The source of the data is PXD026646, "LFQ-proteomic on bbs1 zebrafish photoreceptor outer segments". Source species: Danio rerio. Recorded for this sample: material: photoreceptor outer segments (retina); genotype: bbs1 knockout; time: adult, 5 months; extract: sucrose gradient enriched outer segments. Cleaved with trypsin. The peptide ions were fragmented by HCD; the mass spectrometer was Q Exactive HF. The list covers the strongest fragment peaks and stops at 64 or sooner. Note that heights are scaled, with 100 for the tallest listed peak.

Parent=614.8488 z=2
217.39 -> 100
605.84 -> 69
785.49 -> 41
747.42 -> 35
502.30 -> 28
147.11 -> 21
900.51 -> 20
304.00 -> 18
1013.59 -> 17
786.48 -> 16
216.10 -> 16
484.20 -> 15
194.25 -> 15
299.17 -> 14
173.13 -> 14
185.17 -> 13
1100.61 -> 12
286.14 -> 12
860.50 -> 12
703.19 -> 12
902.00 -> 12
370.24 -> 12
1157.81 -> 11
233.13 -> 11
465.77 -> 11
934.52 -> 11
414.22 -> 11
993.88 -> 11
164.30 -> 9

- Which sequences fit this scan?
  {"QSLDGLLNQLK": "99%"}

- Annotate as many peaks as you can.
  147.11 y1, 216.10 b2, 370.24 y3-18, 484.20 b5-17, 502.30 y4, 605.84 prec-18(2+), 785.49 y7, 900.51 y8, 1013.59 y9, 1100.61 y10

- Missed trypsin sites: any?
  None.